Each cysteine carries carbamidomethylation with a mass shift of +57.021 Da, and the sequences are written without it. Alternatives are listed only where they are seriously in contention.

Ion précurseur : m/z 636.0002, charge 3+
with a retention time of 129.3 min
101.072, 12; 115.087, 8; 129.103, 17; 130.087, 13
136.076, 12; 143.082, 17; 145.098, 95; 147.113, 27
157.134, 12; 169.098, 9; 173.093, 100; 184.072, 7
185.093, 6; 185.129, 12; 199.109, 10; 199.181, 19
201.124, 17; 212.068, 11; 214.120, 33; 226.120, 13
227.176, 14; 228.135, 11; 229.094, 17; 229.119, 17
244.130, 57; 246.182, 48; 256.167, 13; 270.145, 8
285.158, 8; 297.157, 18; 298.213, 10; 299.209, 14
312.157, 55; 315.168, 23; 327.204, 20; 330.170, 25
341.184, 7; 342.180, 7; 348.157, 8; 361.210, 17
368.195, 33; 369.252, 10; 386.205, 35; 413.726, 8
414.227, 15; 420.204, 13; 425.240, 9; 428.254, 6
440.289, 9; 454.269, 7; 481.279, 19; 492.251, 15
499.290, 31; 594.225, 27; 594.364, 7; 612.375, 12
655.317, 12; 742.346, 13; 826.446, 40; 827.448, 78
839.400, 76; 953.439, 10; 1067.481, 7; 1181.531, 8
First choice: TAAAAIILNNNPSYMDVK
Reliability: 99%
Runners-up: none found
Molecular formula: C83H136N22O27S
Monoisotopic mass: 1904.9666 Da
Protein match: Microsomal triglyceride transfer protein large subunit (MTTP, P55157)
Position in protein: 541-558
Organism: Homo sapiens
Neutral mass: 1904.979 Da
Identified fragments:
int(AA-28) 115.087
y1-18 129.103
y1-17 130.087
imm Y 136.076
int(AA) 143.082
a2 145.098
y1 147.113
int(AI-28) 157.134
b2 173.093
int(PS) 185.093
int(AI) 185.129
int(II-28) 199.181
int(AAA) 214.120
b3-18 226.120
int(II) 227.176
int(LN) 228.135
int(NN) 229.094
b3 244.130
y2 246.182
int(AAI) 256.167
int(AAAA) 285.158
b4-18 297.157
int(AII) 298.213
b4 315.168
int(AAAI) 327.204
int(LNN) 342.180
int(PSY) 348.157
y3 361.210
b5-18 368.195
int(AAII) 369.252
b5 386.205
y7^2+ 420.204
b6-18 481.279
y4 492.251
b6 499.290
int(PSYMD) 594.225
b7-18 594.364
b7 612.375
y5 655.317
y6 742.346
y7 839.400
y8 953.439
y9 1067.481
y10 1181.531

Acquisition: The specimen is from Homo sapiens. The sample: method: Q Exactive, LC-MS/MS. The peptides come from proteins digested with trypsin. The experiment used HCD for fragmentation.